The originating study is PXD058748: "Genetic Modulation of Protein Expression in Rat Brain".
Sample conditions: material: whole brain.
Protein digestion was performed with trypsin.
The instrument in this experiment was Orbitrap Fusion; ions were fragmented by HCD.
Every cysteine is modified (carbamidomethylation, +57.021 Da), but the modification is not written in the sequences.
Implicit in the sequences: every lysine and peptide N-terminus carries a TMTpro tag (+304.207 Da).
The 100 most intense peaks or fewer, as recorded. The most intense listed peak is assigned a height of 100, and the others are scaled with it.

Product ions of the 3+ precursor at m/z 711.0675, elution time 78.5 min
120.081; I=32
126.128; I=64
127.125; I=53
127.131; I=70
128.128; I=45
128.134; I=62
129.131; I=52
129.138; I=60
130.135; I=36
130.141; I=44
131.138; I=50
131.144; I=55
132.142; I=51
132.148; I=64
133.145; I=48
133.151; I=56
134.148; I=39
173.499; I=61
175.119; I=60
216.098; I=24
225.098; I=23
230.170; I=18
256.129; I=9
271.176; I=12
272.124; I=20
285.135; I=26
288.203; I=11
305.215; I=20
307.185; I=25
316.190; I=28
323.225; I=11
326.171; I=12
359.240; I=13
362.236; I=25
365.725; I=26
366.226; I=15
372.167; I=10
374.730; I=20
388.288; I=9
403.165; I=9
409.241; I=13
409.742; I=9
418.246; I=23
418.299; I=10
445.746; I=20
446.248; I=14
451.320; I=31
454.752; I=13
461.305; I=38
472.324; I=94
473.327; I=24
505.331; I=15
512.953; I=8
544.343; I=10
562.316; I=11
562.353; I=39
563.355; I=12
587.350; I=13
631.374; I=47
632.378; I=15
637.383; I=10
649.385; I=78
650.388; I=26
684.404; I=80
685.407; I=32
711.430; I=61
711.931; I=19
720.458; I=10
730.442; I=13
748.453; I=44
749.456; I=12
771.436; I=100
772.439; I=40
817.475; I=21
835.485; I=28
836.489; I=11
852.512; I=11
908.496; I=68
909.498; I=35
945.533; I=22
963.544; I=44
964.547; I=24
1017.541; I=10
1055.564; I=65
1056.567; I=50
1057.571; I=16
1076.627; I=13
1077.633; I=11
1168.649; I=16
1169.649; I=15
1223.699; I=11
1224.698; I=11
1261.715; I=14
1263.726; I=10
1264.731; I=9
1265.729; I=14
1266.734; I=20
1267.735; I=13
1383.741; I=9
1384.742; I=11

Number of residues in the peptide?
A total of 17 residues.

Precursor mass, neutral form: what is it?
With 1.00728 as the proton mass, (m/z − 1.00728) × 3 = 2130.181 Da.

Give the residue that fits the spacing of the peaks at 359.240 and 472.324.
Observed difference: 113.084. Matching residue: leucine or isoleucine (L/I). Residue mass: 113.084.

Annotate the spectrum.
175.119 is y1 +R; 288.203 is y2 +I; 359.240 is y3 +A; 472.324 is y4 +L; 587.350 is y5 +D; 684.404 is y6 +P; 771.436 is y7 +S; 908.496 is y8 +H; 454.752 is y8 2+; 1055.564 is y9 +F; 1168.649 is y10 +I; 1383.741 is y12 +SQ; 362.236 is b1 +G; 461.305 is b2 +V; 562.353 is b3 +T; 649.385 is b4 +S; 748.453 is b5 +V; 835.485 is b6 +S; 963.544 is b7 +Q; 1076.627 is b8 +I; 1223.699 is b9 +F; 271.176 is y2-NH3; 445.746 is y8-H2O 2+; 544.343 is b3-H2O; 631.374 is b4-H2O; 730.442 is b5-H2O; 817.475 is b6-H2O; 945.533 is b7-H2O; 720.458 is a5; 216.098 is int(SQ); 225.098 is int(HS); 285.135 is int(FH); 326.171 is int(PDL); 372.167 is int(FHS); 120.081 is imm F; 305.215 is intact tag; 126.128 is reporter ion; 127.125 is reporter ion; 127.131 is reporter ion; 128.128 is reporter ion; 128.134 is reporter ion; 129.131 is reporter ion; 129.138 is reporter ion; 130.135 is reporter ion; 130.141 is reporter ion; 131.138 is reporter ion; 131.144 is reporter ion; 132.142 is reporter ion; 132.148 is reporter ion; 133.145 is reporter ion; 133.151 is reporter ion; 134.148 is reporter ion; 446.248 is y8-H2O 2+ iso1; 473.327 is y4 iso1; 563.355 is b3 iso1; 632.378 is b4-H2O iso1; 650.388 is b4 iso1; 685.407 is y6 iso1; 749.456 is b5 iso1; 772.439 is y7 iso1; 836.489 is b6 iso1; 909.498 is y8 iso1; 964.547 is b7 iso1; 1056.567 is y9 iso1; 1057.571 is y9 iso2; 1077.633 is b8 iso1; 1169.649 is y10 iso1; 1224.698 is b9 iso1; 1384.742 is y12 iso1

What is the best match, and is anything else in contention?
GVTSVSQIFHSPDLAIR
ID confidence: 99%